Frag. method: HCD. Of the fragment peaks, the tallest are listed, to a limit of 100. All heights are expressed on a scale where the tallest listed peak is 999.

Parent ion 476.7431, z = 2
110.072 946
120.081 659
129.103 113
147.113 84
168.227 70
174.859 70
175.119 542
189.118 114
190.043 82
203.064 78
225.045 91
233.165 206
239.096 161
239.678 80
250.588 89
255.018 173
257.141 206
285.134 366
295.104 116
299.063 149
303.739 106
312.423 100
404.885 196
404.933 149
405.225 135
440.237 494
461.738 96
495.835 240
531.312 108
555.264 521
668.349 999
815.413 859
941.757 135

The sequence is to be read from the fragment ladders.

Precursor neutral mass is 951.472 Da (m/z 476.7431, charge state 2+).

Take water plus a proton (19.018) as the start and read the y series from the C-terminus:
y1 175.119: +156.101 = R
y3 440.237: +265.118 = a gap that could be H + Q
y4 555.264: +115.027 = D
y5 668.349: +113.085 = L/I
y6 815.413: +147.064 = F
From: last y ion; to: whole peptide (MH+); difference: 137.07 = H

These steps get as far as HFLD<gap 265.118>R, leaving the gaps open. L stands for leucine or isoleucine, which have the same mass.

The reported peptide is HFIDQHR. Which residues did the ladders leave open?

265.118 = QH (calculated 265.117)
The peptide's calculated mass is 951.467 Da.

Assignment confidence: high, 99%
Fragment ions: 668.349 = y5; 110.072 = imm. H; 815.413 = y6; 120.081 = imm. F; 175.119 = y1; 555.264 = y4; 440.237 = y3; 285.134 = b2; 257.141 = a2